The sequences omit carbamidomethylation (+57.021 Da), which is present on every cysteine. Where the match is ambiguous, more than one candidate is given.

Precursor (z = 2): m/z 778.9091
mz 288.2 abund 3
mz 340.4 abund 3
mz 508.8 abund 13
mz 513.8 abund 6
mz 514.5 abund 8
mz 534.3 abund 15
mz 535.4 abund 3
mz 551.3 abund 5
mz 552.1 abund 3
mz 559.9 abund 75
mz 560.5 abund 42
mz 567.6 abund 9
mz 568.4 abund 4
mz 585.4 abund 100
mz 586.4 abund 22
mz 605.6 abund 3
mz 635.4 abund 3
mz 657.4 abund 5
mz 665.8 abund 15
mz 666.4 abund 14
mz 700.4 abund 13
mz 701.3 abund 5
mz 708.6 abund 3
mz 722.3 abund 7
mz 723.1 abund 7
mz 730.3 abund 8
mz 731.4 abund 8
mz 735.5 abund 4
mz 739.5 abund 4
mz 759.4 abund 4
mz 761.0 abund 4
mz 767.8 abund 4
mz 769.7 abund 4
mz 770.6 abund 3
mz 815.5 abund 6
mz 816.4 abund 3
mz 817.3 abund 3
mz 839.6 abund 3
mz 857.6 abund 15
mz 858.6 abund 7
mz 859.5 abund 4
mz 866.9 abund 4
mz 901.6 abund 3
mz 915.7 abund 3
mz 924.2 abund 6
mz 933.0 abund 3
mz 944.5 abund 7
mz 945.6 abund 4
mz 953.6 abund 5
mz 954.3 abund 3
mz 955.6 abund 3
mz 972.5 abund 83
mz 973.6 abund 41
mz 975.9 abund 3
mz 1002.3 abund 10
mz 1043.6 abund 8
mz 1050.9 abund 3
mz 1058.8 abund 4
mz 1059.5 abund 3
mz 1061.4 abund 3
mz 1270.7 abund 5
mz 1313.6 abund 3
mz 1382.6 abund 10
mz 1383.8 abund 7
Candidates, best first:
#1 ILPDFRDDAPLER	70%
#2 IIPDFRDDAPLER	30%
These differ only by I and L, which have the same mass.
Assignments under the best match:
514.5,y4
559.9,y9^2+
585.4,y5
586.4,b5
665.8,y11^2+
700.4,y6
701.3,y6 M+1
815.5,y7
816.4,y7 M+1
839.6,b7-H2O
857.6,b7
858.6,b7 M+1
953.6,y8-H2O
955.6,b8-NH3
972.5,b8
973.6,b8 M+1
1043.6,b9
1382.6,b12
1383.8,b12 M+1

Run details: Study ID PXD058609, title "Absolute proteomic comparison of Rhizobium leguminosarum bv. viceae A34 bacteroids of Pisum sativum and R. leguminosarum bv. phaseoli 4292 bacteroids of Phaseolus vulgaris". Sample details: material: root nodule bacteroids. Proteins were subjected to digestion with trypsin. Mass spectrometer: LTQ Orbitrap. Fragmentation method: CID. Low-resolution MS/MS; allow 0.5 m/z on fragment masses.